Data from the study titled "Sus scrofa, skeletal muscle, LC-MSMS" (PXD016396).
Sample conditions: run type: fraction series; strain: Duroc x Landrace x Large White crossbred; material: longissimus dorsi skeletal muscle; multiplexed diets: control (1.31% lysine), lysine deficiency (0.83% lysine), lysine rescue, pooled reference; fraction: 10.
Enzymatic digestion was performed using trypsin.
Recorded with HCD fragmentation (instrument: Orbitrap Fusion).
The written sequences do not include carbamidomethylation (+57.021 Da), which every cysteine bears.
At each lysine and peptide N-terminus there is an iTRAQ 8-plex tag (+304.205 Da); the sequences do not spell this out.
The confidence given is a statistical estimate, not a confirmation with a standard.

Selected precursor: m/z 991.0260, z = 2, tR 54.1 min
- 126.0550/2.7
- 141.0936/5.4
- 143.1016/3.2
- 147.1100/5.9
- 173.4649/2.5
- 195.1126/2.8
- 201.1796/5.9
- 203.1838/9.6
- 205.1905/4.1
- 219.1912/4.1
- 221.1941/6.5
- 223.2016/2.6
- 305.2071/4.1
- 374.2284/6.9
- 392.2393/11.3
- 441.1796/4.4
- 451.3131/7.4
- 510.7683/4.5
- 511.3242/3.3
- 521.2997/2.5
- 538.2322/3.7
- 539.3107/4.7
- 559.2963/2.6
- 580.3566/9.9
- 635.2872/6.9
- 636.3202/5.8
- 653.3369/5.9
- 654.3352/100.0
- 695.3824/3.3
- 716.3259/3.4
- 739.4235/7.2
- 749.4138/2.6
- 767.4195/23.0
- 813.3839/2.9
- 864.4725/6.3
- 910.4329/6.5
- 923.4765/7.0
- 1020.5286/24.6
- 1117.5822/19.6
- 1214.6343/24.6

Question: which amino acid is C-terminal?
That is lysine (K).

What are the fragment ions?
654.3352 = b3 | 1020.5286 = y6 | 1214.6343 = y8 | 767.4195 = b4 | 1117.5822 = y7 | 392.2393 = b1 | 580.3566 = y2 | 451.3131 = y1 | 739.4235 = a4 | 923.4765 = y5 | 635.2872 = PPPPMD internal | 864.4725 = b5 | 636.3202 = b3-H2O | 539.3107 = b2 | 510.7683 = y6²⁺ | 441.1796 = PPMD internal | 538.2322 = PPPMD internal | 695.3824 = y3 | 195.1126 = PP internal | 559.2963 = y7²⁺ | 749.4138 = b4-H2O | 521.2997 = b2-H2O

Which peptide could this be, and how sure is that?
- SFDIPPPPMDEK: 0.99

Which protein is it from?
Phosphoglycerate mutase (PGAM2, B5KJG2), residues 118 to 129 (not unique: other genes encoding it, 1).

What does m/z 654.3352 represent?
m/z 654.3352, ion b3, the first 3 residues (SFD), charge 1+.

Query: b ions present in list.
b1, b2, b3, b4 and b5.

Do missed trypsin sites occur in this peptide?
No, none.